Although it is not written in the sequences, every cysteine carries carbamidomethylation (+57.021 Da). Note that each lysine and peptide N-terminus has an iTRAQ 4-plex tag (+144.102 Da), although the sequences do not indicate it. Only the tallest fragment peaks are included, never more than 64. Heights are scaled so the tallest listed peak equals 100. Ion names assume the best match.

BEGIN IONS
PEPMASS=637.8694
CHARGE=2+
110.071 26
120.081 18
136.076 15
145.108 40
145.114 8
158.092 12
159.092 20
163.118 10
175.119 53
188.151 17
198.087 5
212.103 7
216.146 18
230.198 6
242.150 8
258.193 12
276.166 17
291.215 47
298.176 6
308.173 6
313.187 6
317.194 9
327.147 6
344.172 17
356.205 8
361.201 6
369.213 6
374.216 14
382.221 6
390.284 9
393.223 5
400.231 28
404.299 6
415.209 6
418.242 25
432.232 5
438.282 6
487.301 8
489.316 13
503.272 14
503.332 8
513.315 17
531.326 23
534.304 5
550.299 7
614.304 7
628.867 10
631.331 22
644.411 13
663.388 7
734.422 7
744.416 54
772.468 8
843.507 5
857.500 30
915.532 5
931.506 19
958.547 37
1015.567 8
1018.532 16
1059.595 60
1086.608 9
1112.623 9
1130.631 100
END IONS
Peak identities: y_1 (175.119) | y_2 (361.201) | y_3 (432.232) | y_4 (503.272) | y_5 (631.331) | y_6 (744.416) | y_7 (857.500) | y_8 (958.547) | y_9 (1059.595) | b_1 (216.146) | b_2 (317.194) | b_3 (418.242) | b_4 (531.326) | b_5 (644.411) | b_6 (772.468) | b_7 (843.507) | y_1-NH3 (158.092) | y_2-NH3 (344.172) | y_3-NH3 (415.209) | y_5-NH3 (614.304) | b_3-H2O (400.231) | b_4-H2O (513.315) | a_1 (188.151) | a_4 (503.332) | precursor-H2O^2+ (628.867) | internal-IQ (242.150) | internal-IQA (313.187) | imm W (159.092) | cleaved tag (145.108)
Peptide: ATTIIQAAWR
Conf.: 0.99
Modified residues: only the fixed ones | Molecular formula: C55[13C]3H95N16[15N]O15 | Precursor mass error: -1.7 ppm

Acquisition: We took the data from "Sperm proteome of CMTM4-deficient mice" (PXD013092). Sample source (organism): Mus musculus. Experimental condition: material: sperm; itraq mix: Cmtm4 knockout and wild type. Enzyme: trypsin. Instrument of acquisition: Q Exactive.